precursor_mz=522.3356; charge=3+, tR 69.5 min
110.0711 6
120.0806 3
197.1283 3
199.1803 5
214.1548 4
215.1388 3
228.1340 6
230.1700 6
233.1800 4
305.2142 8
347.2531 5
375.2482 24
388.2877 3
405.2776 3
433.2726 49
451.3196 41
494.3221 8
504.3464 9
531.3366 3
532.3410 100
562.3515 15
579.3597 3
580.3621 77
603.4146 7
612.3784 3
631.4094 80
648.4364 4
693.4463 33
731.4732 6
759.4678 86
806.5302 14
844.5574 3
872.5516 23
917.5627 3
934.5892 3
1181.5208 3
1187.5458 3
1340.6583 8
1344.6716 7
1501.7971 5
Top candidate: [TMTpro]-QVVQLIEK[TMTpro] (confident, 99%)
Molecular formula: C59[13C]14H127N13[15N]4O19; Calculated mass: 1563.9845 Da; Precursor mass error: +0.3 ppm; Bond coverage: 7 of 7; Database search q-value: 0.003; From protein: Mast/stem cell growth factor receptor (Kit, Q63116); Position in protein: 920-927; Measured neutral mass: 1563.985 Da; Order taken from the database: none
Interpreted peaks:
- 228.13: int. VQ
- 305.21: cleaved tag
- 405.28: a1
- 433.27: b1
- 451.32: y1
- 504.35: a2
- 532.34: b2
- 562.35: y2-H2O
- 580.36: y2
- 603.41: a3
- 631.41: b3
- 693.45: y3
- 731.47: a4
- 759.47: b4
- 806.53: y4
- 844.56: a5
- 872.55: b5
- 917.56: y5-NH3
- 934.59: y5

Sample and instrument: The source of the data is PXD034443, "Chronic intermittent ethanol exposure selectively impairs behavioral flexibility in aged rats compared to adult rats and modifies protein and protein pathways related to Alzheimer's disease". In terms of species, the sample is from Rattus norvegicus. Recorded for this sample: material: hippocampus; time: aged (70 weeks old at start); tmt mix: ethanol gavage and water gavage rats; fraction: 10. The digestion used trypsin. Data acquired on Q Exactive HF.